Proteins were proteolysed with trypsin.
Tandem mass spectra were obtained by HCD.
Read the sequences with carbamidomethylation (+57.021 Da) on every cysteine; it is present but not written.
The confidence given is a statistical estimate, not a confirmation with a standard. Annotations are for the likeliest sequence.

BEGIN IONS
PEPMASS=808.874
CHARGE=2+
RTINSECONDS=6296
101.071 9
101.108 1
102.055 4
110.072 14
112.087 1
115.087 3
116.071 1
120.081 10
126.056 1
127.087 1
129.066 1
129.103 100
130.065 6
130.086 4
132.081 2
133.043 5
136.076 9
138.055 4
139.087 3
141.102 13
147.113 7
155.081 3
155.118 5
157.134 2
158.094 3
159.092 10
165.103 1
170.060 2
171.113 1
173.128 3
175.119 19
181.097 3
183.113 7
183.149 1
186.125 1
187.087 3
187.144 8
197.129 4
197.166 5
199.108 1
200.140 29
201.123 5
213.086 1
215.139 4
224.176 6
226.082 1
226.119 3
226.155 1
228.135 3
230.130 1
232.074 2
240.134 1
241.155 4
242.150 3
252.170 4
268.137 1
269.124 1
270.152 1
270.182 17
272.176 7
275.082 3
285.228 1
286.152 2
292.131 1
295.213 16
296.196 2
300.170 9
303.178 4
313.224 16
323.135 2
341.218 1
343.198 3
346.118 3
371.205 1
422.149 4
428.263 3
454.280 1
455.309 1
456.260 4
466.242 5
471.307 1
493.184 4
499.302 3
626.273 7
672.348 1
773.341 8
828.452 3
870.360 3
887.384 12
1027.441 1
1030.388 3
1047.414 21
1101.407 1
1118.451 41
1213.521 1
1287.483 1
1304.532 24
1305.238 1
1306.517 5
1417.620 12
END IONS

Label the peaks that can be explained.
y1 175.119
y2 303.178
y3 466.242
y4 626.273
y5 773.341
y6 887.384
y7 1047.414
y8 1118.451
y9 1304.532
y10 1417.620
b2 200.140
b3 313.224
b4 499.302
y1-NH3 158.094
y2-NH3 286.152
y6-NH3 870.360
y7-NH3 1030.388
b2-NH3 183.113
b3-H2O 295.213
b3-NH3 296.196
a3 285.228
a4 471.307
int. AC 232.074
int. LW-CO 272.176
int. CN 275.082
int. YQ 292.131
int. LW 300.170
int. ACN 346.118
int. LWA 371.205
int. CNF 422.149
int. KLW 428.263
int. ACNF 493.184
immonium Q 101.071
immonium K 101.108
immonium R-NH3 112.087
immonium F 120.081
immonium C(cam) 133.043
immonium Y 136.076
immonium W 159.092

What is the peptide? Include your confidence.
AKLWACNFCYQR (confidence 99%)

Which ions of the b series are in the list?
b2, b3 and b4.

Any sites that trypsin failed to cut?
Yes, 1; the enzyme did not cut after K2.

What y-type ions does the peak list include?
y1, y2, y3, y4, y5, y6, y7, y8, y9 and y10.